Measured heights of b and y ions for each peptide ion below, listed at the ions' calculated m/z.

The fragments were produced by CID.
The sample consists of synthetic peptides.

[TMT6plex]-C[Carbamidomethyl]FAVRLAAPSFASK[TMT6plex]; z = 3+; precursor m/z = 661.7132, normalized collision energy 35
865.498		1.00 [y6];
797.469		0.71 [y13++];
608.306		0.65 [b3];
463.308		0.62 [y2];
534.345		0.60 [y3];
560.832		0.49 [y9++];
432.242		0.47 [b5++];
524.302		0.45 [b7++];
559.821		0.45 [b8++];
651.863		0.36 [b10++];
681.413		0.35 [y4];
376.276		0.34 [y1];
768.445		0.31 [y5];
433.253		0.30 [y6++];
723.935		0.29 [y12++];
725.397		0.25 [b11++];
1118.634		0.25 [b8];
804.432		0.24 [b13++];
707.375		0.22 [b4];
936.535		0.21 [y7];
390.201		0.20 [b1];
1120.656		0.20 [y9];
638.882		0.17 [y10++];
537.269		0.15 [b2];
760.916		0.15 [b12++];
688.417		0.14 [y11++];
488.784		0.13 [b6++];
1007.572		0.11 [y8];
1047.597		0.11 [b7];
468.771		0.07 [y7++];
504.290		0.05 [y8++];
863.476		0.04 [b5];
976.560		0.03 [b6];
1302.719		0.03 [b10];
1520.824		0.03 [b12];
1449.787		0.02 [b11];
341.210		0.01 [y4++];
384.726		0.01 [y5++];
1607.857		0.01 [b13]

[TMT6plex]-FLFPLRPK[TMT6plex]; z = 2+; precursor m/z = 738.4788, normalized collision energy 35
839.566		1.00 [y5];
986.635		0.76 [y6];
473.328		0.75 [y2];
637.391		0.70 [b3];
490.323		0.66 [b2];
377.239		0.56 [b1];
1099.719		0.51 [y7];
1003.629		0.50 [b6];
1100.682		0.24 [b7];
376.276		0.14 [y1];
847.528		0.09 [b5];
629.430		0.08 [y3];
502.318		0.07 [b6++];
420.287		0.06 [y5++];
493.821		0.06 [y6++];
550.363		0.06 [y7++];
742.514		0.03 [y4]

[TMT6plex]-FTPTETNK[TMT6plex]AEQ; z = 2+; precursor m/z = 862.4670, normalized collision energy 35
789.432		1.00 [b10++];
1246.648		0.44 [y9];
724.911		0.22 [b9++];
478.286		0.20 [b2];
689.393		0.20 [b8++];
818.457		0.18 [y5];
377.239		0.16 [b1];
919.505		0.14 [y6];
805.429		0.13 [b5];
1347.695		0.13 [y10];
704.414		0.08 [y4];
460.256		0.05 [y6++];
676.387		0.05 [b4];
674.351		0.04 [y10++];
1149.595		0.04 [y8];
1020.520		0.03 [b7];
1048.547		0.03 [y7];
575.339		0.02 [b3];
623.827		0.02 [y9++];
906.477		0.02 [b6];
1577.858		0.01 [b10]